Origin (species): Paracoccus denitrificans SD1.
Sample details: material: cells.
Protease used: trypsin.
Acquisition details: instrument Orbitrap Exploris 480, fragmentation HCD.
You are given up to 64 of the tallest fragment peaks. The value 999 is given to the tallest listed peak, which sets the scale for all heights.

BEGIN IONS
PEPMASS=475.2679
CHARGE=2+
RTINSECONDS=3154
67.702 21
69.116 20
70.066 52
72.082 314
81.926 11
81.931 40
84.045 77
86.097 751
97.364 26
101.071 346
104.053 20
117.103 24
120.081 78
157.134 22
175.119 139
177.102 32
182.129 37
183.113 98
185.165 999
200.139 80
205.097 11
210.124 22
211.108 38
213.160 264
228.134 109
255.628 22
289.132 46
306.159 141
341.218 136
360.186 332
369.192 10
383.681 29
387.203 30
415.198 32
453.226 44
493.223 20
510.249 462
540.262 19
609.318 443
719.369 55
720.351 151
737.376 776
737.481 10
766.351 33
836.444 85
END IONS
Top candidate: LVQVGFMR (confidence 99%)
Modifications: none; Monoisotopic mass: 948.5215 Da; Precursor mass error: -0.3 ppm; Matched intensity: 85%; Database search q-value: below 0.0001; Protein: Inositol 2-dehydrogenase (iolG, A1B2N1); Residues: 120-127; Protein's organism: Paracoccus denitrificans; Precursor neutral mass: 948.521 Da; Residues whose order the peaks leave open: none
Explained peaks:
185.165: a2
737.376: y6
86.097: imm. L/I
510.249: y4
609.318: y5
101.071: imm. Q
72.082: imm. V
213.160: b2
720.351: y6-NH3
306.159: y2
175.119: y1
341.218: b3
228.134: internal VQ
836.444: y7
200.139: internal VQ-CO
120.081: imm. F
84.045: imm. Q-NH3
289.132: y2-NH3
453.226: y3
177.102: internal GF-CO
255.628: y4++
104.053: imm. M
493.223: y4-NH3
205.097: internal GF
369.192: y6++